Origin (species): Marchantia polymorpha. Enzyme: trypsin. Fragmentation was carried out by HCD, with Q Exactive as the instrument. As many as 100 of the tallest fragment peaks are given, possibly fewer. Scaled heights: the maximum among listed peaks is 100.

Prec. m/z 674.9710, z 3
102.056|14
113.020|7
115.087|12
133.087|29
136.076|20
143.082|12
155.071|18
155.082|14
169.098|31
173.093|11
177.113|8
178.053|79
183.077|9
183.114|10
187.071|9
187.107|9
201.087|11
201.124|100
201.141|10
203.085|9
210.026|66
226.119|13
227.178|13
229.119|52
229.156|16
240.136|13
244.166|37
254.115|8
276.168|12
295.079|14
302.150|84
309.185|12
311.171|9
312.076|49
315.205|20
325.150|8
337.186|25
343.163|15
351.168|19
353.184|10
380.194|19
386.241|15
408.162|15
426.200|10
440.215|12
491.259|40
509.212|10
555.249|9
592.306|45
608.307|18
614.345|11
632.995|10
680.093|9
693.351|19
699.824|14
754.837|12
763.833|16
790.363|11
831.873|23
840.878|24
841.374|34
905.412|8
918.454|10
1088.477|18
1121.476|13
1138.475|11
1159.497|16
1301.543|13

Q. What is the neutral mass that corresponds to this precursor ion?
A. The m/z less the proton mass (1.00728), all multiplied by 3, is 2021.891 Da.

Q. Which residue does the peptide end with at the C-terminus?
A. Residue: arginine (R).

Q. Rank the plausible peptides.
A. DLNPGPGAYTDDNTTSQTR
Confidence in the match: 0.99

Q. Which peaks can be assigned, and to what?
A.
mz,ion
201.12,a2
229.12,b2
592.31,y5
491.26,y4
841.37,y16²⁺ 13C
840.88,y16²⁺
831.87,y16-H2O²⁺
136.08,Imm-Y
380.19,internal-PGPGA
693.35,y6
763.83,y14²⁺
343.16,b3
226.12,internal-PGA
1301.54,y11
1121.48,y10-NH3
276.17,y2
440.22,b4
754.84,y14-H2O²⁺
1138.48,y10
790.36,y7-NH3
905.41,y8-NH3
325.15,b3-H2O

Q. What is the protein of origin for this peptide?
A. Uncharacterized protein (AXG93_684s1270, A0A176W700), residues 232 to 250.

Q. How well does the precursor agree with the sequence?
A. -0.7 ppm, based on a calculated m/z of 674.9715.

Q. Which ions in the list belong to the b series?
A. b2, b3 and b4.